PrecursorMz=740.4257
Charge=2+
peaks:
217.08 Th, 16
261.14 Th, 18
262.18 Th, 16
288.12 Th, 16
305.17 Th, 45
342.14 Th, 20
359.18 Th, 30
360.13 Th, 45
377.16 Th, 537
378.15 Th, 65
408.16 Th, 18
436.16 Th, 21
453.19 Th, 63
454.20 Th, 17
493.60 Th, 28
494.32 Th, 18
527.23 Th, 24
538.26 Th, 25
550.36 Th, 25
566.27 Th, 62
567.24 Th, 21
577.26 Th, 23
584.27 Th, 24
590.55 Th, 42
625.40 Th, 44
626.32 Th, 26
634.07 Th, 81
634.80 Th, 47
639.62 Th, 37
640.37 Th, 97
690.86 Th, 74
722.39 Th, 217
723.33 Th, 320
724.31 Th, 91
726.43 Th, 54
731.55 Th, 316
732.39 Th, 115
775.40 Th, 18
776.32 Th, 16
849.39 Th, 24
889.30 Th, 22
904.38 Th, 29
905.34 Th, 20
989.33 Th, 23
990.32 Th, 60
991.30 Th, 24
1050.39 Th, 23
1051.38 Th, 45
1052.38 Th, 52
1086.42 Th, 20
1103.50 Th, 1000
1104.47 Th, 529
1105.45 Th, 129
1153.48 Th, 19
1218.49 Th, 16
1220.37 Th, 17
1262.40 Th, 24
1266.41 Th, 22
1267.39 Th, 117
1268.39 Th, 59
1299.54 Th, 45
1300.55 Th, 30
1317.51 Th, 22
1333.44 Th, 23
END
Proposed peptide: R(+6.02)VDPVYIHLAER(+6.02) (prob. 99%)
PTMs: a heavy SILAC label on R1 and a heavy SILAC label on R12; Error: -1.9 ppm; Share of listed intensity explained: 52%; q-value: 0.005; Source protein: Acetyl-CoA carboxylase 1 (ACACA, Q13085); Species: Homo sapiens; Neutral mass: 1478.837 Da
Explained peaks:
b3-H2O	359.18
b3-NH3	360.13
b3	377.16
b3 M+1	378.15
y6-H2O	726.43
precursor-H2O 2+	731.55
b7	849.39
y7-H2O	889.30
y9-NH3	1086.42
y9	1103.50
y9 M+1	1104.47
y11	1317.51

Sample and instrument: The origin of the sample is Homo sapiens. Sample details: strain: 293T; material: cell lysate; extract: streptavidin affinity purification. enzyme=trypsin. Analysis was carried out on LTQ Orbitrap Velos. Fragment masses are of low resolution, good to about 0.5 m/z.